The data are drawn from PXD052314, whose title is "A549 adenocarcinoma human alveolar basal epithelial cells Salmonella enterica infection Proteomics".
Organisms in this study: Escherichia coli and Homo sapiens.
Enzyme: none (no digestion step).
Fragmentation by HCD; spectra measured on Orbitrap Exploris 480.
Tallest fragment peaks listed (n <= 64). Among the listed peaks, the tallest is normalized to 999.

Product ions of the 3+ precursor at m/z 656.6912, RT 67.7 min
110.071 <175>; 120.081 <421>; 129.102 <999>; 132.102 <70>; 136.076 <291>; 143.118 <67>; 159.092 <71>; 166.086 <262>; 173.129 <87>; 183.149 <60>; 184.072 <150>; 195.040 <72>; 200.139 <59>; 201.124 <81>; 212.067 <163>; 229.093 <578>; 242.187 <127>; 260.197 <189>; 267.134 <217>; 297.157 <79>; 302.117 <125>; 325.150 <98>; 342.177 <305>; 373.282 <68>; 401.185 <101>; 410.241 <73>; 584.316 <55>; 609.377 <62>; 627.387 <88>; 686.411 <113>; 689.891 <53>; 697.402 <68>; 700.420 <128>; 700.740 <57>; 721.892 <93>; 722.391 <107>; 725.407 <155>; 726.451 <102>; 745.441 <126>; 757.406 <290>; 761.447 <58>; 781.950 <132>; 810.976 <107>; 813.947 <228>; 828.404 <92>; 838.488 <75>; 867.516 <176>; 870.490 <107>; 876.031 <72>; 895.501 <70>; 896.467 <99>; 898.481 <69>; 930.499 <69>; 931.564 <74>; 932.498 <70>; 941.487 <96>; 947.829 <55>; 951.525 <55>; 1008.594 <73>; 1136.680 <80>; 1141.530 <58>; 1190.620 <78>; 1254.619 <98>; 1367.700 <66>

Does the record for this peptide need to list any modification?
Yes. Present: oxidation on M12.

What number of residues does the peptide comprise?
The peptide has 18 residues.

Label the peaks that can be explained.
b2 at 229.093; b3 at 342.177; y14(2+) at 757.406; y15(2+) at 813.947; y2 at 260.197; b2-17 at 212.067; y14-64(2+) at 725.407; y15-64(2+) at 781.950; y2-18 at 242.187; y6 at 686.411; y16(2+) at 870.490; y13(2+) isotope at 722.391; b3-17 at 325.150; y13(2+) at 721.892; y16-64(2+) at 838.488; y1 at 132.102; y8 at 930.499; y3 at 373.282; y13-64(2+) at 689.891

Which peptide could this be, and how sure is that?
NNLLAGLRGEPM[+15.9949]PSELKL
Probability: 99%
Competing matches: none in contention

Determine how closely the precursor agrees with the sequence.
Calculated m/z: 656.6909; error: +0.4 ppm.

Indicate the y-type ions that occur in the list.
y1, y2, y3, y6, y8, y13, y14, y15 and y16.

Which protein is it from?
Glyoxylate reductase/hydroxypyruvate reductase (GRHPR, Q9UBQ7, Homo sapiens), residues 311 to 328.